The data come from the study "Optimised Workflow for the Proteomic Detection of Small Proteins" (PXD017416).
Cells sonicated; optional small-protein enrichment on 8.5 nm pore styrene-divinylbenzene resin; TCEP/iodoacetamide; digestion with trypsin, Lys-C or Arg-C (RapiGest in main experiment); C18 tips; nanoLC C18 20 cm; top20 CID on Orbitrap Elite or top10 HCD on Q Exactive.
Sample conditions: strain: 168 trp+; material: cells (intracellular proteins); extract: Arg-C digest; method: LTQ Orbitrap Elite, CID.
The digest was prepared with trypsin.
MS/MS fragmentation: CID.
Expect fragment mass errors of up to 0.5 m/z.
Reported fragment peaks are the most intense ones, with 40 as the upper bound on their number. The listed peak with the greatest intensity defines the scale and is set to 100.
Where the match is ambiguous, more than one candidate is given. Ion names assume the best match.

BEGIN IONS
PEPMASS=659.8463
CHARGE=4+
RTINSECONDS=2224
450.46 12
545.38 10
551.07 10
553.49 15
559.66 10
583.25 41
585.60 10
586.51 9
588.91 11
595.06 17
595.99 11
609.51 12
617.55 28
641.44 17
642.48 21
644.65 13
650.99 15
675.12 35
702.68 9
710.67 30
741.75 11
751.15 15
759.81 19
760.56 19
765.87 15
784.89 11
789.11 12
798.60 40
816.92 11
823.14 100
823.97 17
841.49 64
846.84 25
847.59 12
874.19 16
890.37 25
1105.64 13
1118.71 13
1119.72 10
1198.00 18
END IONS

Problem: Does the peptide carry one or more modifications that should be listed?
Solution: No, nothing to report.

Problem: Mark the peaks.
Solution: y23+++ at 823.14 | b24+++ at 841.49 | y17+++ at 583.25 | b23+++ at 798.60 | y13++ at 675.12 | y14++ at 710.67 | y24+++ at 846.84 | y17++ at 874.19 | b22+++ at 765.87 | y21+++ or y15-H2O++ at 751.15 | b6+ at 644.65 | b10+ at 1118.71 | b11++ at 609.51 | y16+++ or b10-H2O++ at 551.07 | b10+ isotope at 1119.72

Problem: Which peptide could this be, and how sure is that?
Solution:
  VASEEKVFPMVAPGKGLHEMVGVKP - high, 90%